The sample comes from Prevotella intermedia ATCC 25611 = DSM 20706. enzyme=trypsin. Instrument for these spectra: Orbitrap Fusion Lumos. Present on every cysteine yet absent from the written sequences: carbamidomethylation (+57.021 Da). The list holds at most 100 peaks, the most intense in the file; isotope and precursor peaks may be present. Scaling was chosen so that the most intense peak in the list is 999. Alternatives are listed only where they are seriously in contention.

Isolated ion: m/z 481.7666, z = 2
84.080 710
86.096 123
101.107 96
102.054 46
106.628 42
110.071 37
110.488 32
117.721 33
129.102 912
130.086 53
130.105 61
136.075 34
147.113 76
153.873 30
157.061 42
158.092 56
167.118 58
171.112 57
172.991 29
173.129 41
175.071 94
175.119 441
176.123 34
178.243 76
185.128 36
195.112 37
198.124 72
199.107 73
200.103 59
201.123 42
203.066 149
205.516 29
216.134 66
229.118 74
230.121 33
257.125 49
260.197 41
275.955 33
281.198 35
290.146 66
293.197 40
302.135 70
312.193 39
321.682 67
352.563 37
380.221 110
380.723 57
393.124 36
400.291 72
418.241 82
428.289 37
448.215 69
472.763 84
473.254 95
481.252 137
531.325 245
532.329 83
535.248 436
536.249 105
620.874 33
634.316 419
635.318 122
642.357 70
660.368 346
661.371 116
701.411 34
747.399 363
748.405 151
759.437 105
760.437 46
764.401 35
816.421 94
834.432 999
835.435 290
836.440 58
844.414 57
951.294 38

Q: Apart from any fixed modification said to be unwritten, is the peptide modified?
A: No, none.

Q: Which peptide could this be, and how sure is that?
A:
#1 KSLVSTGDR | secure, 99%

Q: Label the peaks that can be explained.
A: 84.080 (K-NH3 immonium); 86.096 (L/I immonium); 101.107 (a1); 158.092 (y1-NH3); 173.129 (int(SL-CO)); 175.119 (y1); 176.123 (y1 M+1); 198.124 (b2-H2O); 199.107 (b2-NH3); 201.123 (int(SL)); 216.134 (b2); 290.146 (y2); 312.193 (b3-NH3); 400.291 (a4); 428.289 (b4); 448.215 (y4); 472.763 (precursor-H2O²⁺); 473.254 (precursor-NH3²⁺); 535.248 (y5); 536.249 (y5 M+1); 634.316 (y6); 635.318 (y6 M+1); 747.399 (y7); 748.405 (y7 M+1); 816.421 (y8-H2O); 834.432 (y8); 835.435 (y8 M+1); 836.440 (y8 M+2)

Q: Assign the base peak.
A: The peak at m/z 834.432 comes from y8, that is, the last 8 residues (SLVSTGDR), charge 1+.

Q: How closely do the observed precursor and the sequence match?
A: That is an error of -0.6 ppm, since the calculated m/z is 481.7669.

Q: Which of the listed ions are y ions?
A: y1, y2, y4, y5, y6, y7 and y8.

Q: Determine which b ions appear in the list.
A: b2 and b4.